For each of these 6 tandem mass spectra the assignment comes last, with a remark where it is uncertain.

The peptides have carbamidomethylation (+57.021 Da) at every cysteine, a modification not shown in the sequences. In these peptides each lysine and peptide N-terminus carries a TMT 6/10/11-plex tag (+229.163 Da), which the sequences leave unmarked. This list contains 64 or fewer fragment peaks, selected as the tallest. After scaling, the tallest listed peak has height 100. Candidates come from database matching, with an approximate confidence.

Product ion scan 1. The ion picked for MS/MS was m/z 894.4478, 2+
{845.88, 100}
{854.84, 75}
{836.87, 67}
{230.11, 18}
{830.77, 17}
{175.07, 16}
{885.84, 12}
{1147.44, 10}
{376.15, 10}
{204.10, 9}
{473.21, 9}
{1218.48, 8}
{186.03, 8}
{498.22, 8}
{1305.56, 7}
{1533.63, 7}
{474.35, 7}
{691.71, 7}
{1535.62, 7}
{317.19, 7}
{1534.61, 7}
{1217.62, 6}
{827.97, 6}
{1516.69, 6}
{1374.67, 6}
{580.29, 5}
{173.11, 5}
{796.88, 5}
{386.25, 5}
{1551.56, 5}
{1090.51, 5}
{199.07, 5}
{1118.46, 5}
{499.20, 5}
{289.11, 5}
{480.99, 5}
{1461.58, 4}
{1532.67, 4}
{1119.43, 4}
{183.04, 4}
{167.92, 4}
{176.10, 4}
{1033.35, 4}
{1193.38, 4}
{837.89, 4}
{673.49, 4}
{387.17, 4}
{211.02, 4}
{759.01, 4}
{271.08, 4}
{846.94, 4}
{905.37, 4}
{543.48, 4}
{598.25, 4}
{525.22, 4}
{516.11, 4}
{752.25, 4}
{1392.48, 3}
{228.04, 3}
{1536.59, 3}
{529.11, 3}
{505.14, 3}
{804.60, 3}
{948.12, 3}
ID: no reliable match
Precursor neutral mass: 1786.881 Da

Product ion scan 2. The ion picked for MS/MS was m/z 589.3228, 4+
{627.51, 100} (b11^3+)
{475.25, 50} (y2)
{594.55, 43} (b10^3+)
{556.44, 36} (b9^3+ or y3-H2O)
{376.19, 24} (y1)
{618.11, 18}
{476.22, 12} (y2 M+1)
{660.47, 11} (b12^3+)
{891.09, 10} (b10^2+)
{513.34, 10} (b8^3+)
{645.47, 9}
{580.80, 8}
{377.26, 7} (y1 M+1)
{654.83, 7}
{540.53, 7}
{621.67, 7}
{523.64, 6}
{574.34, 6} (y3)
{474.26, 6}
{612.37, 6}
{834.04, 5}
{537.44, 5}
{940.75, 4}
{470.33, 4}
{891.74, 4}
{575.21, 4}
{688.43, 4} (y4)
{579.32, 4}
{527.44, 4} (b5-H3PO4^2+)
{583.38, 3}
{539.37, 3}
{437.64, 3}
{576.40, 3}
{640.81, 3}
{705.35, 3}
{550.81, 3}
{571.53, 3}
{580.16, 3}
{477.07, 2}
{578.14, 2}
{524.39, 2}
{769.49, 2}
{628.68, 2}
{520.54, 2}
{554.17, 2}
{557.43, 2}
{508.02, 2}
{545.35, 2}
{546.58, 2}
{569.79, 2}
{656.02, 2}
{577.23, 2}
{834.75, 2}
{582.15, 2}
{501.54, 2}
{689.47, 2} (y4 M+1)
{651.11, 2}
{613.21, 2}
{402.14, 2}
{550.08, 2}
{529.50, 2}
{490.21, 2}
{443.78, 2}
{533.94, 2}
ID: KS[Phospho]FLHEQEENVVK
Estimated confidence: almost certain, 99%
Elemental formula: C94[13C]12H172N22[15N]3O32P
Precursor neutral mass: 2353.262 Da
Residues whose order the peaks leave open: K1-E8

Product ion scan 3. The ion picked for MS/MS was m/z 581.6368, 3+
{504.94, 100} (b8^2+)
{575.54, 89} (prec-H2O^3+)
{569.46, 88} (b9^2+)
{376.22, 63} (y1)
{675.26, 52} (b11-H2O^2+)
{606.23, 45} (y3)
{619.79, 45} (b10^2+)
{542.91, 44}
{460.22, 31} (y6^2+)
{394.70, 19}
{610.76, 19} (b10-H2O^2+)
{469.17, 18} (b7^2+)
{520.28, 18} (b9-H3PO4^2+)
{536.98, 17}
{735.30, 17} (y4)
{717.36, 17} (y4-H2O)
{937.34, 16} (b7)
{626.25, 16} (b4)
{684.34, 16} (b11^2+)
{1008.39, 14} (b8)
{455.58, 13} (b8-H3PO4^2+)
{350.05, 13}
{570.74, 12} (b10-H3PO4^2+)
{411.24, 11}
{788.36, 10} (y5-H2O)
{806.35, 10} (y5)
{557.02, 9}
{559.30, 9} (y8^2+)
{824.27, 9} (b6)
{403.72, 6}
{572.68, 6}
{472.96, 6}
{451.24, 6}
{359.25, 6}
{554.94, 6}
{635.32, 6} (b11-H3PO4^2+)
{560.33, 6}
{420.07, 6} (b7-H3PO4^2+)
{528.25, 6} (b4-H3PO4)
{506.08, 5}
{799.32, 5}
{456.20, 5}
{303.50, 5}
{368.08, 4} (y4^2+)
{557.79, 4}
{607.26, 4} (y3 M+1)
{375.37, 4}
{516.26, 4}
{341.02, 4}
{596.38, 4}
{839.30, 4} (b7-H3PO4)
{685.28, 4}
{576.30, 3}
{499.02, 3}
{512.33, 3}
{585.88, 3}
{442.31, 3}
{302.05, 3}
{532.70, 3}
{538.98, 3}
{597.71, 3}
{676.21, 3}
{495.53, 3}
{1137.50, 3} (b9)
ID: SAS[Phospho]APTLAETEK
Estimated confidence: about even, 50%
Competing matches: S[Phospho]ASAPTLAETEK, about even, 50%
The doubt is over which residue is modified.
Precursor neutral mass: 1741.889 Da

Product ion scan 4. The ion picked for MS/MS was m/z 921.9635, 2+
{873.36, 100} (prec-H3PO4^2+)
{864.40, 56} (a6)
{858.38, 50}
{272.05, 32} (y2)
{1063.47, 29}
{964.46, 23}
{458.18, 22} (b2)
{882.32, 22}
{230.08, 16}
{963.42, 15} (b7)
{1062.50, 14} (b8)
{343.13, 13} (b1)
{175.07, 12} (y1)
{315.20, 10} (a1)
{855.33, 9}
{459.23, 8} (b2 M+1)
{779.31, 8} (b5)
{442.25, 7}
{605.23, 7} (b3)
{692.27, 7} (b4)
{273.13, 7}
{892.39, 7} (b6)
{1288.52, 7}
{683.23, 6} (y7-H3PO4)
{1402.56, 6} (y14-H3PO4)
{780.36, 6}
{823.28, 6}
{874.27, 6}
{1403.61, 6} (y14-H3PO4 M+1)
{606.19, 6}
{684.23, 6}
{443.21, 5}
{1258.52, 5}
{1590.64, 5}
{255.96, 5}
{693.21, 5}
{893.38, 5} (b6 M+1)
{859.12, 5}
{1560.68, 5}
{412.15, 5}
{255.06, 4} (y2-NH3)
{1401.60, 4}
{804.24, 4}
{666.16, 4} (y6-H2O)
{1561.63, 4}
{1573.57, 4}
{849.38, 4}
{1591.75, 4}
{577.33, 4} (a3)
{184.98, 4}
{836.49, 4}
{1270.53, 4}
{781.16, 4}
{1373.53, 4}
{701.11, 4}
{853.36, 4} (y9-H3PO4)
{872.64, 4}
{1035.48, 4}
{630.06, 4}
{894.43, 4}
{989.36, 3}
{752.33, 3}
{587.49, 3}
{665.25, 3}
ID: IDFSSIAVPGTSS[Phospho]PR
Estimated confidence: more likely than not, 80%
Competing matches: IDFSSIAVPGTS[Phospho]SPR, less likely, 10%
The doubt is over which residue is modified.
Precursor neutral mass: 1841.912 Da

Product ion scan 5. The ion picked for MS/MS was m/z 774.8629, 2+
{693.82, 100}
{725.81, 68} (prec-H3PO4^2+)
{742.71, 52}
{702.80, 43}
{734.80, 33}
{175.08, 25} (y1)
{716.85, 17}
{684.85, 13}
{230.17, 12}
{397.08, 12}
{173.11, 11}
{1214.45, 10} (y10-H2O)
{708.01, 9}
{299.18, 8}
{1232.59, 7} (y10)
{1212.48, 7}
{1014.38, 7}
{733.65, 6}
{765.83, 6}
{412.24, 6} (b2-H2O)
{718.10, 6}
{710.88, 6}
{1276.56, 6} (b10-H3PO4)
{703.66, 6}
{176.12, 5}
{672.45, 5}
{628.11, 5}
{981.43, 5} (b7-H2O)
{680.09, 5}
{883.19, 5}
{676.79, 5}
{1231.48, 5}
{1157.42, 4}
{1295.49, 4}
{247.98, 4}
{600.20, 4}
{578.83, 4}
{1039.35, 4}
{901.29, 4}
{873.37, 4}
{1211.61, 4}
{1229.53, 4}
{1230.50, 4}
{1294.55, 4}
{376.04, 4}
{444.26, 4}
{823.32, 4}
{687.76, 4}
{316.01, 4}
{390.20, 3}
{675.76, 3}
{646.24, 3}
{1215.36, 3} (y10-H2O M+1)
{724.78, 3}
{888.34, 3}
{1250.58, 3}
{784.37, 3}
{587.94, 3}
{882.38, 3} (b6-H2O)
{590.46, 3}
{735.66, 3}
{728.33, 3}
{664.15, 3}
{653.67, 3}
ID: SLSESS[Phospho]VIM[Oxidation]DR
Estimated confidence: about even, 50%
Competing matches: S[Phospho]LSESSVIM[Oxidation]DR, less likely, 30%; SLSES[Phospho]SVIM[Oxidation]DR, less likely, 20%
The doubt is over which residue is modified.
Precursor neutral mass: 1547.711 Da

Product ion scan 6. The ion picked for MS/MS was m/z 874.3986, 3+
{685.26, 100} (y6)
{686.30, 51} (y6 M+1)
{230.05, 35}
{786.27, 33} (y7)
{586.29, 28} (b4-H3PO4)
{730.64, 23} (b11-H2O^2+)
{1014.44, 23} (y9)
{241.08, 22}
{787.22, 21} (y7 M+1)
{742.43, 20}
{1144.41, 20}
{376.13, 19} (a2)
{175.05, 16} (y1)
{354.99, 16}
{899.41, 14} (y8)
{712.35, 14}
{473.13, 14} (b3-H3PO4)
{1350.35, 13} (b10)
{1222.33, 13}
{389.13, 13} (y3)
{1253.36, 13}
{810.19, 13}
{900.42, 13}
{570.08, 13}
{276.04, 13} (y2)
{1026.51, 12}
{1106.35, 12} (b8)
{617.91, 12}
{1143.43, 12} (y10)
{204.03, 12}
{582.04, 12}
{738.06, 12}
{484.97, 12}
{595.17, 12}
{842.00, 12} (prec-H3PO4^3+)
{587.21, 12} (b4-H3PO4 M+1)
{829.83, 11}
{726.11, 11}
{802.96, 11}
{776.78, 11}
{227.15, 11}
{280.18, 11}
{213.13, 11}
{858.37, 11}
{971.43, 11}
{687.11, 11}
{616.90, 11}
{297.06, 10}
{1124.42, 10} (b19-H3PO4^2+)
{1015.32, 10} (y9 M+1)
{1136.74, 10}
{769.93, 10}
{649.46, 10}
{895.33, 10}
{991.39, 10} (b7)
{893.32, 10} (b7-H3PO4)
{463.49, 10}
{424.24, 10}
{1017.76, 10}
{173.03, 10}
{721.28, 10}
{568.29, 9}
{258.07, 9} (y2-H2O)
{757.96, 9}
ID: SSS[Phospho]LGSYDDEQEDLTPAQLTR
Estimated confidence: about even, 40%
Competing matches: SS[Phospho]SLGSYDDEQEDLTPAQLTR, less likely, 25%; SSSLGS[Phospho]YDDEQEDLTPAQLTR, less likely, 15%; S[Phospho]SSLGSYDDEQEDLTPAQLTR, less likely, 10%
The doubt is over which residue is modified.
Precursor neutral mass: 2620.174 Da

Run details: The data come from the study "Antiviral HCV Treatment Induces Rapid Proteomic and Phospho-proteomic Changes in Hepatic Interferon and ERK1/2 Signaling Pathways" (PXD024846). Species: Homo sapiens. Mass spectrometer: Orbitrap Fusion. MS2 resolution: low (0.5 m/z tolerance).